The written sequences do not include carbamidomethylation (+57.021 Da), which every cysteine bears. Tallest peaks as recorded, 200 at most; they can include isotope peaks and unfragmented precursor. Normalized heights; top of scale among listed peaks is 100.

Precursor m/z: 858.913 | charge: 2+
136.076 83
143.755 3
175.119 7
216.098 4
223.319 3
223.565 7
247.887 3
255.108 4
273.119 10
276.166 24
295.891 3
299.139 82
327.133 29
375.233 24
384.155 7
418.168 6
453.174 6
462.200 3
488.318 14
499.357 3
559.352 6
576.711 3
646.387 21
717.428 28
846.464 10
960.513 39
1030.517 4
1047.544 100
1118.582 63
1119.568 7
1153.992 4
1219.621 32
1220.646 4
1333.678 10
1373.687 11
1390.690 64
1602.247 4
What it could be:
- YYGNTASNEASALVTR, probability 99%
Calculated mass: 1715.8115 Da
Explained intensity: 91%
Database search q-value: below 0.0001
Observed mass: 1715.811 Da
Order not fixed by the main ion series: none
Explained peaks:
m/z 175.12: y1
m/z 276.17: y2
m/z 375.23: y3
m/z 488.32: y4
m/z 559.35: y5
m/z 646.39: y6
m/z 717.43: y7
m/z 846.46: y8
m/z 960.51: y9
m/z 1047.54: y10
m/z 1118.58: y11
m/z 1219.62: y12
m/z 1333.68: y13
m/z 1390.69: y14
m/z 327.13: b2
m/z 384.16: b3
m/z 1030.52: y10-NH3
m/z 299.14: a2
m/z 216.10: int(NT)
m/z 255.11: int(GNT-H2O)
m/z 273.12: int(GNT)
m/z 136.08: imm. Y

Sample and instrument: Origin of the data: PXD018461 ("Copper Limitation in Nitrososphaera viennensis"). Species: Nitrososphaera viennensis EN76. Peptides were produced with trypsin as the protease. MS used: Q Exactive Plus. Fragment peaks have been charge-reduced to 1+ wherever their charge could be determined.